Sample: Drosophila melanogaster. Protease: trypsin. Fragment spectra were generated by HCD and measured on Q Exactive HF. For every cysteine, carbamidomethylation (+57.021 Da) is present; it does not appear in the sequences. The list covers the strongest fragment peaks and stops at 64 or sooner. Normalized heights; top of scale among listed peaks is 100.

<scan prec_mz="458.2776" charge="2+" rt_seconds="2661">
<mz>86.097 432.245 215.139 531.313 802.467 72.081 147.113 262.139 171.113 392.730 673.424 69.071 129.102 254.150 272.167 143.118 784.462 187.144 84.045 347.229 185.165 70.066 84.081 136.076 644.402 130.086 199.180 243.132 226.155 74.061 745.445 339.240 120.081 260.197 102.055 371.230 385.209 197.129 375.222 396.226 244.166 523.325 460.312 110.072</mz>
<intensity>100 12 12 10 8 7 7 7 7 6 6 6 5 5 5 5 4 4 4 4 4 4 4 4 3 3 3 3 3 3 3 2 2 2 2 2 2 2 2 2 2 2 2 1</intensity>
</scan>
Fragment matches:
147.11: y1+
262.14: y2+
375.22: y3+
432.25: y4+
531.31: y5+
644.40: y6+
745.45: y7+
802.47: y8+
171.11: b2+
129.10: y1-H2O+
130.09: y1-NH3+
784.46: y8-H2O+
392.73: y8-H2O++
254.15: b3-H2O+
523.33: b6-H2O+
143.12: a2+
244.17: a3+
187.14: int. TL-CO
197.13: int. TL-H2O
215.14: int. TL
371.23: int. GTLV
385.21: int. VGID
72.08: immonium V
74.06: immonium T
84.08: immonium K-NH3
86.10: immonium L/I
Putative peptide: IGTLVGIDK - 99%
Elemental formula: C41H74N10O13 | Mass error: -3.3 ppm | Backbone bonds with an ion: 8 of 8 | Protein match: NADH dehydrogenase [ubiquinone] 1 alpha subcomplex subunit 12 (ND-B17.2, Q9VQD7) | Organism: Drosophila melanogaster